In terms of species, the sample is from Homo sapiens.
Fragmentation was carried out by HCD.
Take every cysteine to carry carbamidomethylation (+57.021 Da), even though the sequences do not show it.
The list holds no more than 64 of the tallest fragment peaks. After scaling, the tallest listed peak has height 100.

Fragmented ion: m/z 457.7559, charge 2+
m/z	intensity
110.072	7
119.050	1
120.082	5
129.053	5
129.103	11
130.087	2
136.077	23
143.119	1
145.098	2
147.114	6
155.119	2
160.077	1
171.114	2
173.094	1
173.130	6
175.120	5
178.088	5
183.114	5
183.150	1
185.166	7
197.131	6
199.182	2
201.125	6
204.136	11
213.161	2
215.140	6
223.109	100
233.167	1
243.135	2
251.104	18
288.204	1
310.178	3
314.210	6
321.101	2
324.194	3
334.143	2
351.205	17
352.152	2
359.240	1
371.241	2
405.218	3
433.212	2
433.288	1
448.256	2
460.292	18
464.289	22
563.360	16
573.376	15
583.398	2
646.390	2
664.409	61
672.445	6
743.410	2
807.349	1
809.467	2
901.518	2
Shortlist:
1) SYTVLFGK (high)
Mods: none
Chemical formula: C44H67N9O12
Theoretical neutral mass: 913.4909 Da
Cleavages seen: 6 of 7
Taxon: Homo sapiens
Measured neutral mass: 913.497 Da
Interpreted peaks: 223.109 a2+ | 664.409 y6+ | 136.077 immonium Y | 464.289 y4+ | 251.104 b2+ | 351.205 y3+ | 563.360 y5+ | 129.103 y1-H2O+ | 204.136 y2+ | 185.166 internal VL-CO | 147.114 y1+ | 201.125 internal TV | 173.130 internal TV-CO | 314.210 internal TVL | 120.082 immonium F | 183.114 internal TV-H2O | 324.194 y6-NH3++ | 130.087 y1-NH3+ | 352.152 b3+ | 213.161 internal VL | 334.143 b3-H2O+ | 433.212 b4-H2O+ | 646.390 y6-H2O+ | 809.467 y7-H2O+